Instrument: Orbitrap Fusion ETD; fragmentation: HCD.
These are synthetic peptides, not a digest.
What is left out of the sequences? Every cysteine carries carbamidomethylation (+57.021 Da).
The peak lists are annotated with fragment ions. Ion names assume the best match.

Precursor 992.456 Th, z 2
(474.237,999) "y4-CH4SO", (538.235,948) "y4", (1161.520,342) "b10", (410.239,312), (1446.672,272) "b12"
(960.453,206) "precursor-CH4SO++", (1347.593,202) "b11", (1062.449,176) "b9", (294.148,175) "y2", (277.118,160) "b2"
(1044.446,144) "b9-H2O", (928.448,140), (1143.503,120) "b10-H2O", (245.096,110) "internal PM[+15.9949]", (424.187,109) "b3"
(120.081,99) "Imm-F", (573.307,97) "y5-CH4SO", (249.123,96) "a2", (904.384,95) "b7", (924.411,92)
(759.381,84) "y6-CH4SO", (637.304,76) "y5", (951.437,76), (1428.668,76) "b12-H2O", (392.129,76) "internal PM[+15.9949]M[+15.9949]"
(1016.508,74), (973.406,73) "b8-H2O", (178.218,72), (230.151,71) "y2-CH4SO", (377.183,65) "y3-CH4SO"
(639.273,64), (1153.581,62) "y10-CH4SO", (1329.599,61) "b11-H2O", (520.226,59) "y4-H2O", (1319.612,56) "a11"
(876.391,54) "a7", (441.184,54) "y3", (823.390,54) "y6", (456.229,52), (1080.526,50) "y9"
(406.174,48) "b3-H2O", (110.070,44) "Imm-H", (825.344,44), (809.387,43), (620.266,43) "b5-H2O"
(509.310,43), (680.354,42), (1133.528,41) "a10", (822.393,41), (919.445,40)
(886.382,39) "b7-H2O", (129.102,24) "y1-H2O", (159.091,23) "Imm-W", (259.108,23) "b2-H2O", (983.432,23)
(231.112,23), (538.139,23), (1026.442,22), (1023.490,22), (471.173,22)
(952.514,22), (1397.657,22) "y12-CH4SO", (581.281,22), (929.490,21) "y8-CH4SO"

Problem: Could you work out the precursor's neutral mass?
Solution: Multiplying (m/z − 1.00728) by 2 gives a neutral mass of 1982.897 Da.

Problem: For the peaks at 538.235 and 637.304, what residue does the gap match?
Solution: The step is 99.069; valine (V) has residue mass 99.068 and matches it.

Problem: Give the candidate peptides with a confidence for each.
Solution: EFFVDEHSAVWVPM[+15.9949]M[+15.9949]K
Certainty: 0.99